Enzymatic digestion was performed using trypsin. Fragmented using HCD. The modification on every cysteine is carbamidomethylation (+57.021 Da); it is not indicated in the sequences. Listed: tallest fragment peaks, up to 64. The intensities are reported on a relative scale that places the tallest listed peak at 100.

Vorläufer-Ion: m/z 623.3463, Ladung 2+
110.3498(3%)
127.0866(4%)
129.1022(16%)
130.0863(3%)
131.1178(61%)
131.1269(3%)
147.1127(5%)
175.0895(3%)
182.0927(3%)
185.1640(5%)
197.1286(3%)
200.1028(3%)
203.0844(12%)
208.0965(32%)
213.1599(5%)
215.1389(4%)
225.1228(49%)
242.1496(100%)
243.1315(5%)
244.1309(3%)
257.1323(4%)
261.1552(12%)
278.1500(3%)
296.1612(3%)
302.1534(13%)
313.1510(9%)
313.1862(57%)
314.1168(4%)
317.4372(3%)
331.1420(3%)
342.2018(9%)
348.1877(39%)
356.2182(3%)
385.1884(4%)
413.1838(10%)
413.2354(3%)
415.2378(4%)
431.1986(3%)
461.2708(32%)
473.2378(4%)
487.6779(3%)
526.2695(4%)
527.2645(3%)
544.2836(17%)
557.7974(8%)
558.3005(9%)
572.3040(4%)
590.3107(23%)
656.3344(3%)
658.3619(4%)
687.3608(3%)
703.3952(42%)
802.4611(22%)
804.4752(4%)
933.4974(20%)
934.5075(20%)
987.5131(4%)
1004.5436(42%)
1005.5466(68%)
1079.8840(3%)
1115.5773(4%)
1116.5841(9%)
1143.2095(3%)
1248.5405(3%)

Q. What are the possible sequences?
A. LQAMVIEISNK
How sure: 99%

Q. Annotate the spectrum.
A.
y(1)-H2O	129.1022
y(1)-NH3	130.0863
y(1)	147.1127
internal AM-CO	175.0895
internal VI-CO	185.1640
internal QA	200.1028
internal AM	203.0844
internal VI	213.1599
internal IE-CO	215.1389
b(2)-NH3	225.1228
b(2)	242.1496
internal IE	243.1315
y(2)-NH3	244.1309
y(2)	261.1552
b(3)-NH3	296.1612
internal AMV	302.1534
b(3)	313.1862
internal QAM	331.1420
internal VIE	342.2018
y(3)	348.1877
internal IEI	356.2182
internal AMVI	415.2378
y(4)	461.2708
b(5)-NH3	526.2695
y(10)-H2O 2+	557.7974
y(10)-H2O 2+ 13C	558.3005
y(5)-H2O	572.3040
y(5)	590.3107
y(6)	703.3952
y(7)	802.4611
y(8)	933.4974
y(8) 13C	934.5075
y(9)-NH3	987.5131
y(9)	1004.5436
y(10)-NH3	1115.5773

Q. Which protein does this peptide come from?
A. Cyclic AMP-responsive element-binding protein 3 (CREB3, O43889), residues 213 to 223.

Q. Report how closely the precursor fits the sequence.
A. Calculated m/z 623.3472 implies an error of -1.5 ppm.

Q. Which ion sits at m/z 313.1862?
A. m/z 313.1862 = b(3); the first 3 residues (LQA), charge 1+.